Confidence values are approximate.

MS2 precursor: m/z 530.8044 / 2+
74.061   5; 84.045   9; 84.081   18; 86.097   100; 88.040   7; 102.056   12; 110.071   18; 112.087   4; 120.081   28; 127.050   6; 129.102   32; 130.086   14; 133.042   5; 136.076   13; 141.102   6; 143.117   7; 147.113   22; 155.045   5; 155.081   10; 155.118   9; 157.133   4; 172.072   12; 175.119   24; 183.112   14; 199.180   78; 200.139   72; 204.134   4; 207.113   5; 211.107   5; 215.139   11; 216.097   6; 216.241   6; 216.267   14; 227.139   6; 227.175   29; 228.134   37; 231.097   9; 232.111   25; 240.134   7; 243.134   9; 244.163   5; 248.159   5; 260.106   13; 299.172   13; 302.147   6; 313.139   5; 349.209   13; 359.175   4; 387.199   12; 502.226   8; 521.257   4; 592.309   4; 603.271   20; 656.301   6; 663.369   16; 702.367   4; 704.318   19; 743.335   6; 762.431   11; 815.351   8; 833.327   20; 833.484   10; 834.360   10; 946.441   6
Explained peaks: 147.113: y1, 248.159: y2, 349.209: y3, 663.369: y6, 762.431: y7, 833.484: y8, 228.134: b2, 299.172: b3, 129.102: y1-H2O, 130.086: y1-NH3, 211.107: b2-NH3, 200.139: a2, 74.061: immonium T, 84.045: immonium Q-NH3, 84.081: immonium K-NH3, 86.097: immonium L/I
Shortlist:
1) NLAVSQVTTK: 99%
Modifications: none; Elemental formula: C45H81N13O16; Protein: Beta-1,4 N-acetylgalactosaminyltransferase 1 (B4galnt1, Q09200); Organism: Mus musculus; Measured neutral mass: 1059.594 Da

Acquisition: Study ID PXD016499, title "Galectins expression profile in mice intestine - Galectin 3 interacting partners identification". Organism of origin: Mus musculus. Sample details: strain: C57BL/6; material: jejunum enterocytes. The digest was prepared with trypsin. The fragments were produced by HCD.